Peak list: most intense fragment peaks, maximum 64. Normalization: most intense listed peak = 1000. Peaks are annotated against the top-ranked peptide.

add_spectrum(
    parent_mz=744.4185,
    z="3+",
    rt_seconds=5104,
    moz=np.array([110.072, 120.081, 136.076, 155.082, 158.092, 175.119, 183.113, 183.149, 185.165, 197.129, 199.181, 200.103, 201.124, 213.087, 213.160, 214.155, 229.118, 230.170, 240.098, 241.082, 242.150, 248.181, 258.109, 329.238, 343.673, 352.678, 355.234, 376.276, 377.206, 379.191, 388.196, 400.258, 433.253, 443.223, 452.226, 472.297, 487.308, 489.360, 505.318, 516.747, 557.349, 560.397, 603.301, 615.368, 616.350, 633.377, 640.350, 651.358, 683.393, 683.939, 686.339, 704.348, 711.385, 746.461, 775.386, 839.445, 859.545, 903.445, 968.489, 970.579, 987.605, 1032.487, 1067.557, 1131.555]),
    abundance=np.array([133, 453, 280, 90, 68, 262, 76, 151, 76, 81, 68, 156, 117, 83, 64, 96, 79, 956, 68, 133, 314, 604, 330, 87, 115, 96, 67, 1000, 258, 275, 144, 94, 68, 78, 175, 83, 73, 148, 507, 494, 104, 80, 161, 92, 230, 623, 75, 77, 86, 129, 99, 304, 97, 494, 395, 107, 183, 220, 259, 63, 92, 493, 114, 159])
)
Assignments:
- y1 +K[TMT6plex], 376.28
- y2 +E, 505.32
- y3 +Q, 633.38
- y4 +I, 746.46
- y5 +L, 859.55
- y6 +Q, 987.61
- b1 +[TMT6plex]-M[Oxidation], 377.21
- b3 +PE, 603.30
- b4 +T, 704.35
- b5 +A, 775.39
- b6 +Q, 903.45
- b7 +E, 1032.49
- b8 +V, 1131.56
- y2-H2O, 487.31
- y3-H2O, 615.37
- y3-NH3, 616.35
- y6-NH3, 970.58
- b4-CH4SO, 640.35
- b4-H2O, 686.34
- b5-CH4SO, 711.39
- b6-CH4SO, 839.45
- b7-CH4SO, 968.49
- b8-CH4SO, 1067.56
- int. VL-CO, 185.17
- int. AQ, 200.10
- int. EV-CO, 201.12
- int. VL, 213.16
- int. LQ-CO, 214.16
- int. EV, 229.12
- int. QE-H2O, 240.10
- int. LQ, 242.15
- int. QE, 258.11
- int. LQL, 355.23
- whole tag, 230.17
Putative peptide: [TMT6plex]-M[Oxidation]PETAQEVLQLIQEK[TMT6plex]
Confidence: 99%
Mass error: +2.3 ppm; Intensity explained: 64%; Cleavages seen: 13 of 14; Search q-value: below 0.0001; Neutral mass: 2230.234 Da

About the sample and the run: The sample derives from Synechococcus elongatus PCC 7942 = FACHB-805. The sample: strain: PCC 7942. Peptides were produced with trypsin as the protease. Spectra were acquired on Q Exactive HF.